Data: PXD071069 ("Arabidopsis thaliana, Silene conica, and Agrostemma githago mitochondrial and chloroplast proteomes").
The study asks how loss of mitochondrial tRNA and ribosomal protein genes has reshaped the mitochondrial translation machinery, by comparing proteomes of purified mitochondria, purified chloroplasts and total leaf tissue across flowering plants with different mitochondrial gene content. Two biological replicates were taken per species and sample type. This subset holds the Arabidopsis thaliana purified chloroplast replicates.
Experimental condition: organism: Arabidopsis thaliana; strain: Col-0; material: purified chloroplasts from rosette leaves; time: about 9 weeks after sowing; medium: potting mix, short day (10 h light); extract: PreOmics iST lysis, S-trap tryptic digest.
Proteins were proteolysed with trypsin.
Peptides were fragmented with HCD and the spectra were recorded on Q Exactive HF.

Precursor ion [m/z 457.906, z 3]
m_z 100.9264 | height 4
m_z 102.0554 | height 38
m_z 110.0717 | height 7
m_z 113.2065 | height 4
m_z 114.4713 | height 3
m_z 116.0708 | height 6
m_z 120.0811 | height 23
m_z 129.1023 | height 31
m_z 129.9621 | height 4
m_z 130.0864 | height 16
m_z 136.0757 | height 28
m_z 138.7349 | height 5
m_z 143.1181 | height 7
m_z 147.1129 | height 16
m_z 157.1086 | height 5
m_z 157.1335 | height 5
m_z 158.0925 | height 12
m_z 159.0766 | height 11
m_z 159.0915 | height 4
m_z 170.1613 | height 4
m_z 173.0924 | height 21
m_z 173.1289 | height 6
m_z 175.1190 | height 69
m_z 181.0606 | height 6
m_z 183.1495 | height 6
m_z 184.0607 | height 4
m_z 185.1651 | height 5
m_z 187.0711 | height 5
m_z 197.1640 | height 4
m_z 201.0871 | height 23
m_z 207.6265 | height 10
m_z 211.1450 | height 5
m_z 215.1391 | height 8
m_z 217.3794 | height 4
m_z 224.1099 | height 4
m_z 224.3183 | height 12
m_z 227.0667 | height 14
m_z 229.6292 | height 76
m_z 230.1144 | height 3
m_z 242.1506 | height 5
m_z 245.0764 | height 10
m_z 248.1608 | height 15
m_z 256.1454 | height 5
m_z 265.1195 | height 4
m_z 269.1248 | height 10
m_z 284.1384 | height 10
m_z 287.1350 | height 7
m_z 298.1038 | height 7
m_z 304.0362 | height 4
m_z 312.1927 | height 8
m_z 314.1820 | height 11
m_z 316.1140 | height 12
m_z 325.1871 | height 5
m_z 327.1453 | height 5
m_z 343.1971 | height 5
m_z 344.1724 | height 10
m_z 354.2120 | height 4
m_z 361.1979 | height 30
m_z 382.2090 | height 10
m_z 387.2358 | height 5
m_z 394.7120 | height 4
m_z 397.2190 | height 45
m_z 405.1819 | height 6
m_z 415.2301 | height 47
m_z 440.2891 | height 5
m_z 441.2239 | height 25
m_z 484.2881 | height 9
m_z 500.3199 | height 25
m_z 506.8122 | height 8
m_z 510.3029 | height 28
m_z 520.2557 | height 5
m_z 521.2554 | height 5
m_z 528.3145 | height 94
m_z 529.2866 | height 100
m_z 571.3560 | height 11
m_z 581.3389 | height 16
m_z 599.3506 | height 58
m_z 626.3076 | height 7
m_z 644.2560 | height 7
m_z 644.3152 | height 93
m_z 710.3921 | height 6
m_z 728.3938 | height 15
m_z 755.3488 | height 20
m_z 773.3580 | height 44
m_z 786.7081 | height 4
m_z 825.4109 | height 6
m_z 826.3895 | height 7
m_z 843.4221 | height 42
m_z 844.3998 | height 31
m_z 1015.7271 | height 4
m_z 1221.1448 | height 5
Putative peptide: KGGATLAEDAPWR
Probability correct: 0.99
Modified residues: none
Chemical formula: C60H94N18O19
Theoretical neutral mass: 1370.6943 Da
Explained intensity: 76%
Cleavages seen: 9 of 12
Neutral mass: 1370.696 Da
Fragment ions: [(175.1190, "y1+"), (361.1979, "y2+"), (229.6292, "y3++"), (529.2866, "y4+"), (644.3152, "y5+"), (773.3580, "y6+"), (844.3998, "y7+"), (314.1820, "b4+"), (415.2301, "b5+"), (528.3145, "b6+"), (599.3506, "b7+"), (728.3938, "b8+"), (843.4221, "b9+"), (157.1086, "y1-H2O+"), (158.0925, "y1-NH3+"), (344.1724, "y2-NH3+"), (441.2239, "y3-NH3+"), (626.3076, "y5-H2O+"), (755.3488, "y6-H2O+"), (521.2554, "y9-NH3++"), (397.2190, "b5-H2O+"), (510.3029, "b6-H2O+"), (256.1454, "b6-NH3++"), (581.3389, "b7-H2O+"), (825.4109, "b9-H2O+"), (826.3895, "b9-NH3+"), (387.2358, "a5+"), (500.3199, "a6+"), (571.3560, "a7+"), (159.0766, "int. DA-CO"), (173.0924, "int. AT"), (187.0711, "int. DA"), (201.0871, "int. AE"), (215.1391, "int. TL"), (227.0667, "int. ED-H2O"), (230.1144, "int. GAT"), (245.0764, "int. ED"), (284.1384, "int. PW"), (287.1350, "int. GGAT"), (298.1038, "int. AED-H2O"), (316.1140, "int. AED"), (343.1971, "int. GATL"), (102.0554, "imm E"), (159.0915, "imm W")]